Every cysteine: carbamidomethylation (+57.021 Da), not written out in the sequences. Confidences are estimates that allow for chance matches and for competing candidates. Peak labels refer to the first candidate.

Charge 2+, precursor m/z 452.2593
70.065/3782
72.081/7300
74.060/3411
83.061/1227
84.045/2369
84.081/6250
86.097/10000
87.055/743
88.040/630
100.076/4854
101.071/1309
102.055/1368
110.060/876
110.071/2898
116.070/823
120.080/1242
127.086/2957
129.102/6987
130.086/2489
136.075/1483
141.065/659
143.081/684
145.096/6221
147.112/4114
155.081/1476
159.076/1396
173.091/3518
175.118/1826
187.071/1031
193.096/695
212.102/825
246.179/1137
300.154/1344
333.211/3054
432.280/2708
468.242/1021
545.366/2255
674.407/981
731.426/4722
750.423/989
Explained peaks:
mz,ion
147.112,y1 +K
246.179,y2 +V
333.211,y3 +S
432.280,y4 +V
545.366,y5 +I
674.407,y6 +E
731.426,y7 +G
173.091,b2 +AT
129.102,y1-18
130.086,y1-17
155.081,b2-18
212.102,b3-18
145.096,a2
141.065,int TG-18
159.076,int TG
187.071,int GE
300.154,int GEI
72.081,V immonium
74.060,T immonium
84.045,E-18 immonium
84.081,K-17 immonium
86.097,L/I immonium
102.055,E immonium
Plausible peptides:
- ATGEIVSVK, high
PTMs: none | Formula: C39H70N10O14 | Mass error: -3.6 ppm | Matched intensity: 73% | Cleavages seen: 7 of 8 | From protein: 60S ribosomal protein L18a (AaeL_AAEL006785, A0A1S4FEM4) | Stretches of unproven order: A1-T2

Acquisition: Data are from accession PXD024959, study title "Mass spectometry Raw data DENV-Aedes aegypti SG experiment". Organisms in this study: Aedes aegypti and Dengue virus. Digestion enzyme: trypsin.